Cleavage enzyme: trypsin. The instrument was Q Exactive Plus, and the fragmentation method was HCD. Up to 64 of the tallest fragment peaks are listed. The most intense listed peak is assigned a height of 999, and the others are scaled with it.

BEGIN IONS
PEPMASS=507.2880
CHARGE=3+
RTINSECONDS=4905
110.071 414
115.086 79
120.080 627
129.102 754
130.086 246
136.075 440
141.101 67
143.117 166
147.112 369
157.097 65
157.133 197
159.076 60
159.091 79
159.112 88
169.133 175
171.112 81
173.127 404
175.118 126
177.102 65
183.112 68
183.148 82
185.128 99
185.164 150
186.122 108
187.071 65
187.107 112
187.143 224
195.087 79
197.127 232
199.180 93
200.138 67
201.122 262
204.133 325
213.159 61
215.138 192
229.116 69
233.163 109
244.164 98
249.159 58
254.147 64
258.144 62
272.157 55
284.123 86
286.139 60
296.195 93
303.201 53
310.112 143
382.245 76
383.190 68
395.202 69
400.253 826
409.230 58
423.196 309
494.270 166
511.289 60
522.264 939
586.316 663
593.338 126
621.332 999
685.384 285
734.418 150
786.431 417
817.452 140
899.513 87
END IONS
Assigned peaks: y1 +K = 147.112; y2 +G = 204.133; y3 +V = 303.201; y4 +P = 400.253; y6 +GE = 586.316; y7 +V = 685.384; y8 +T = 786.431; y9 +I = 899.513; b2 +HG = 195.087; b3 +D = 310.112; b4 +L = 423.196; b5 +V = 522.264; b6 +V = 621.332; b7 +I = 734.418; y1-H2O = 129.102; y1-NH3 = 130.086; y2-H2O = 186.122; y2-NH3 = 187.107; y4-H2O = 382.245; y5-H2O = 511.289; b8-H2O = 817.452; b8-H2O^2 = 409.230; a4 = 395.202; a5 = 494.270; a6 = 593.338; internal VG = 157.097; internal GE-CO = 159.076; internal PV-CO = 169.133; internal TV-CO = 173.127; internal TV-H2O = 183.112; internal LV-CO = 185.164; internal GE = 187.071; internal IT-CO = 187.143; internal PV = 197.127; internal TV = 201.122; internal LV = 213.159; internal IT = 215.138; internal DL = 229.116; internal PVG = 254.147; internal TVG = 258.144; internal GEP = 284.123; internal GDL = 286.139; internal VGEP = 383.190; Imm-H = 110.071
Suggested sequence: HGDLVVITVGEPVGK [0.99]
Error: +1.0 ppm
Share of listed intensity explained: 79%
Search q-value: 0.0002
Precursor neutral mass: 1518.842 Da
Order not fixed by the main ion series: H1-G2, G10-E11